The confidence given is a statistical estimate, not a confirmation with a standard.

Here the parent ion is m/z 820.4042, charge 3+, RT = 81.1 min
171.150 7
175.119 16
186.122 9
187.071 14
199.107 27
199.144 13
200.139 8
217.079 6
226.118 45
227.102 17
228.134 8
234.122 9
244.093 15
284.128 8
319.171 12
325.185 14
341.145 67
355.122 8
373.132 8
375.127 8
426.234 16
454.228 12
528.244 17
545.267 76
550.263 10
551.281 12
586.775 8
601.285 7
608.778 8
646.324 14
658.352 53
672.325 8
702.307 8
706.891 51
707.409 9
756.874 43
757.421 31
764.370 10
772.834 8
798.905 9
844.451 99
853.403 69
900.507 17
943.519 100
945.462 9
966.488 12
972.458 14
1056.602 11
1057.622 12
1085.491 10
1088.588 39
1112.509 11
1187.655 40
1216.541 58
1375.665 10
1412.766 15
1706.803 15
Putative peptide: MGLKDTPTQEDWLVSVLPEGSR selected as M+1
Estimated probability: 75%
Also possible: MGLKDTPTQ(deam)EDWLVSVLPEGSR, 10%
Taxon: Homo sapiens | Observed mass: 2458.191 Da (M+1 peak)
Assignments (first sequence):
y1+ 175.119
y3+ 319.171
internal QED-H2O 355.122
internal QED 373.132
b5-NH3+ 528.244
b5+ 545.267
b11++ 608.778
b6+ 646.324
y6+ 658.352
y7+ 757.421
y8+ 844.451
y9+ 943.519
y10+ 1056.602
b11+ 1216.541

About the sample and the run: Sample species: Homo sapiens. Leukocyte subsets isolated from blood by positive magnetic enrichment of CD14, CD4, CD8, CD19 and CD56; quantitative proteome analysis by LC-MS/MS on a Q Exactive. Recorded for this sample: clinical group: rheumatoid arthritis; material: CD19+ B cells; method: LC-MS/MS Q Exactive. Cleaved with trypsin. For these spectra the fragmentation method was HCD.